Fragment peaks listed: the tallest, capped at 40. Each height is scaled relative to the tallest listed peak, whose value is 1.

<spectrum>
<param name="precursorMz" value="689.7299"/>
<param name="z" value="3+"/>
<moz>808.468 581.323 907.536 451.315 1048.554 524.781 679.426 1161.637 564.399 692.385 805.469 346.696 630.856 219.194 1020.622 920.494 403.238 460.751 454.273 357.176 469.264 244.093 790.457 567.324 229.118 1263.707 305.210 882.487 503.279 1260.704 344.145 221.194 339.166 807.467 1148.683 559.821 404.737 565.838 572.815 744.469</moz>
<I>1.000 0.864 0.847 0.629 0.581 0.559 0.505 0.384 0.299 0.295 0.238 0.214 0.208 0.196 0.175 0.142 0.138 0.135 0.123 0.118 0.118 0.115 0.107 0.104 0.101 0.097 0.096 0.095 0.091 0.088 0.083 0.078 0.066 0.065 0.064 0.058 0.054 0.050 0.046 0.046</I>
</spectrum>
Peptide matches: {"(+42.01)-SEK(+304.21)IDQIVEDLK(+304.21)": "99%"}
Chemical formula: C77[13C]14H155N21[15N]2O30 | Monoisotopic mass: 2066.1721 Da | Mass error: -2.0 ppm | Intensity explained: 48% | Cleavages seen: 8 of 11 | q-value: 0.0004 | Protein: Large ribosomal subunit protein bL12c (rpl12, A0T0C0) | Residues: 2-13
Marked peaks: y4 = 808.468, y5 = 907.536, y1 = 451.315, y3 = 679.426, y2 = 564.399, y6 = 1020.622, y5²⁺ = 454.273, internal IDQ = 357.176, internal DQ = 244.093, y4-H2O = 790.457, internal ID = 229.118, y8 = 1263.707, intact tag = 305.210, internal VED = 344.145, y7 = 1148.683, y4²⁺ = 404.737, y7-H2O²⁺ = 565.838

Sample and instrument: Origin (species): Phaeodactylum tricornutum. Sample details: material: cells. The protein sample was treated with trypsin for digestion. The mass spectrometer used for acquisition was LTQ Orbitrap Velos.